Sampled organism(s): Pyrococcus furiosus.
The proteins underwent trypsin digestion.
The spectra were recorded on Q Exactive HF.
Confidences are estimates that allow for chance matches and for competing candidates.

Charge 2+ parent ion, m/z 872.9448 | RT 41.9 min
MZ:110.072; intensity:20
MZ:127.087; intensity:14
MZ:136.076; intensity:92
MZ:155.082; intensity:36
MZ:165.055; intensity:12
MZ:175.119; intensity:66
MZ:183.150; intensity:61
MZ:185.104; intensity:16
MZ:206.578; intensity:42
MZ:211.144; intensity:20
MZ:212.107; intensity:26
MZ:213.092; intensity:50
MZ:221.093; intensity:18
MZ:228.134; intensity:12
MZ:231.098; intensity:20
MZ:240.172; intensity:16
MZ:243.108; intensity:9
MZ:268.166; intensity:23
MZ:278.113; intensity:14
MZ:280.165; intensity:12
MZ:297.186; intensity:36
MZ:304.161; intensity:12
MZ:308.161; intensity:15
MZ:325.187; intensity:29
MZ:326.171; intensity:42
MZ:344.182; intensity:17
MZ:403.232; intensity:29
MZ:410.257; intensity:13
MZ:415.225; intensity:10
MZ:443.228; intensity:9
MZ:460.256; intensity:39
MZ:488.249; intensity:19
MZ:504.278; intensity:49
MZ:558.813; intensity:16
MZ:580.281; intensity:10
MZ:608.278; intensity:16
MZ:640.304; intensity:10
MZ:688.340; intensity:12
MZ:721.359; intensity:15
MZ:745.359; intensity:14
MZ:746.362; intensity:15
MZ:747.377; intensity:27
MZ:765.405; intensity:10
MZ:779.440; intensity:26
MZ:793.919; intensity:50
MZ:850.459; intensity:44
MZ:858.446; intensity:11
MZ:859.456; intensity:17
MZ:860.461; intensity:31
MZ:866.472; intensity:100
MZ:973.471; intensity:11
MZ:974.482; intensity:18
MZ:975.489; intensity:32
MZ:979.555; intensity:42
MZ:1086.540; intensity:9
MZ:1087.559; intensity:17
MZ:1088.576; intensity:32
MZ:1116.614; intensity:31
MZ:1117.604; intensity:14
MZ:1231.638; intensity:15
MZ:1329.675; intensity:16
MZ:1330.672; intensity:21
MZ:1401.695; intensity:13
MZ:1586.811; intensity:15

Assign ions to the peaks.
  175.119 y1
  304.161 y2
  403.232 y3
  504.278 y4
  747.377 y6
  860.461 y7
  975.489 y8
  488.249 y8^2
  1088.576 y9
  1330.672 y11
  1401.695 y12
  231.098 b2
  344.182 b3
  415.225 b4
  326.171 b3-H2O

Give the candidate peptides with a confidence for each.
ETLANQLDIGWTVER
Estimated probability: 0.90

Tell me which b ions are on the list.
b2, b3 and b4.

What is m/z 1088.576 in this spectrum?
Peak at m/z 1088.576, assigned y9: the last 9 residues (LDIGWTVER), charge 1+.

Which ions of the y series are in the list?
y1, y2, y3, y4, y6, y7, y8, y9, y11 and y12.

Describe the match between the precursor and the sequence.
Calc. m/z 872.9469, error -2.4 ppm.